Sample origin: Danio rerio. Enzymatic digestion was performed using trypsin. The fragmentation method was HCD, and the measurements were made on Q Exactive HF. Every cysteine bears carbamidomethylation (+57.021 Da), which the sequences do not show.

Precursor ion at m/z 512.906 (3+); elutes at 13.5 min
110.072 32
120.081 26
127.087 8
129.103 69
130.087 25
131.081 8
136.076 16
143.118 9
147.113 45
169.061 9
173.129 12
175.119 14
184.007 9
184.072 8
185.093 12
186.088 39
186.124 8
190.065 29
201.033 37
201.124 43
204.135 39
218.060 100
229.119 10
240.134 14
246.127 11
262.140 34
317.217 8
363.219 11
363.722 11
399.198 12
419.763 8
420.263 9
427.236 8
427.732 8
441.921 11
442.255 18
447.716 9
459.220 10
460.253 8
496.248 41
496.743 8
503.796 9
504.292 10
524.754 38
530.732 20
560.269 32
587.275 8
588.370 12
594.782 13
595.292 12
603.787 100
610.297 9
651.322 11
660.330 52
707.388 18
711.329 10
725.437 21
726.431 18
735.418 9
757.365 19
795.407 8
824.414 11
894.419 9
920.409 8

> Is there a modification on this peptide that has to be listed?
None to report.

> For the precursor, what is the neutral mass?
A neutral mass of 1535.696 Da follows from (m/z − 1.00728) × 3.

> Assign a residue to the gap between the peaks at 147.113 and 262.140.
Difference 115.027, in line with aspartate (D) (residue mass 115.027).

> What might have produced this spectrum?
{"GCISAGPHFNPHDK": "confident, 99%"}

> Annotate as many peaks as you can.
{"218.060": "b2", "603.787": "y11 2+", "129.103": "y1-H2O", "660.330": "y12 2+", "147.113": "y1", "201.124": "internal-IS", "496.248": "y4", "524.754": "y9 2+", "262.140": "y2", "110.072": "Imm-H", "560.269": "y10 2+", "190.065": "a2", "120.081": "Imm-F", "130.087": "y1-NH3", "757.365": "y6", "594.782": "y11-H2O 2+", "173.129": "internal-IS-CO", "399.198": "y3", "651.322": "y12-H2O 2+", "610.297": "y5", "447.716": "y7 2+", "894.419": "y7"}

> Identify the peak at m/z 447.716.
The ion y7 2+ accounts for m/z 447.716: the last 7 residues (HFNPHDK), charge 2+.

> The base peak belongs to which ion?
m/z 218.060 is identified as b2, representing the first 2 residues (GC), charge 1+.

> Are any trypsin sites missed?
The peptide contains none.